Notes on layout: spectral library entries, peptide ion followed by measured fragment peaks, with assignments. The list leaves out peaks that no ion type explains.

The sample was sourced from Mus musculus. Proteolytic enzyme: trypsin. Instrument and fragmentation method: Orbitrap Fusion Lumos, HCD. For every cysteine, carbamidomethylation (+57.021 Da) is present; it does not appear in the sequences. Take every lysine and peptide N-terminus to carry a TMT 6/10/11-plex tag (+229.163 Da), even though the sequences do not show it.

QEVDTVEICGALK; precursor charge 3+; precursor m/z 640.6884
376.275:100 [y1], 1031.526:80 [b7 M+1], 802.413:75 [b5], 1030.524:71 [b7], 230.170:65 [tag ion]
617.418:63 [y4], 489.359:62 [y2], 701.366:58 [b4], 777.448:43 [y5], 901.481:42 [b6]
784.403:38 [b5-H2O], 586.339:28 [b3], 487.271:27 [b2], 560.396:23 [y3], 289.096:18 [int. CGA]
358.229:12 [b1], 873.488:11 [a6], 883.471:10 [b6-H2O], 890.533:10 [y6], 218.059:9 [int. CG]
1143.609:7 [b8], 1002.527:7 [a7], 133.043:6 [imm(C(cam))], 774.416:6 [a5], 1019.576:5 [y7]
229.118:5 [int. EV], 201.123:5 [int. TV]
How sure: confident

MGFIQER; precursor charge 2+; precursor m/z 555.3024
230.170:100 [tag ion], 565.300:80 [b3], 175.119:67 [y1], 678.383:42 [b4], 537.305:28 [a3]
749.392:24 [y6], 806.441:22 [b5], 650.389:16 [a4], 418.231:15 [b2], 158.092:12 [y1-NH3]
361.210:10 [b1], 333.215:10 [a1], 935.490:8 [b6], 287.135:8 [y2-NH3], 304.161:6 [y2]
120.081:6 [imm(F)]
How sure: confident

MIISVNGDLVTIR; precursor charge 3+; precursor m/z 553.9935
474.294:100 [b2], 674.410:86 [b4], 587.378:69 [b3], 656.400:68 [b4-H2O], 230.170:61 [tag ion]
887.492:59 [y8], 601.402:57 [y5], 361.210:51 [b1], 488.319:48 [y4], 389.250:41 [y3]
175.119:39 [y1], 773.451:24 [y7], 870.467:19 [y8-NH3], 201.123:17 [int. IS], 446.300:15 [a2]
1042.541:15 [b8-NH3], 215.139:14 [int. TI], 755.469:13 [b5-H2O], 229.118:13 [int. DL], 288.203:12 [y2]
187.144:11 [int. TI-CO], 197.128:11 [int. TI-H2O], 646.415:10 [a4]
How sure: confident

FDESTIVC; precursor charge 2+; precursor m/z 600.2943
809.387:100 [b5], 179.048:97 [y1], 791.376:64 [b5-H2O], 708.340:40 [b4], 781.392:39 [a5]
492.265:34 [b2], 230.170:34 [tag ion], 278.117:31 [y2], 621.307:29 [b3], 922.471:18 [b6]
894.475:17 [a6], 690.330:15 [b4-H2O], 904.460:13 [b6-H2O], 377.238:9 [b1], 680.344:8 [a4]
133.043:6 [imm(C(cam))], 593.312:6 [a3], 349.243:3 [a1]
How sure: confident

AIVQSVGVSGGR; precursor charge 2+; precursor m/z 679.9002
230.170:100 [tag ion], 301.207:86 [b1], 945.510:75 [y10], 414.291:69 [b2], 1058.595:62 [y11]
884.539:58 [b7], 641.418:45 [b4], 513.360:45 [b3], 728.450:42 [b5], 846.442:39 [y9]
273.212:37 [a1], 829.421:32 [y9-NH3], 718.384:31 [y8], 175.119:25 [y1], 386.296:22 [a2]
359.167:21 [y4-NH3], 532.283:18 [y6], 670.894:17 [prec-H2O^2], 710.438:16 [b5-H2O], 700.455:15 [a5]
827.518:15 [b6], 631.353:14 [y7], 983.615:12 [b8], 158.092:12 [y1-NH3], 272.135:10 [y3-NH3]
215.114:9 [y2-NH3], 515.257:9 [y6-NH3], 376.193:9 [y4], 289.162:9 [y3], 828.432:8 [y9-H2O]
485.364:8 [a3], 809.506:8 [b6-H2O]
How sure: confident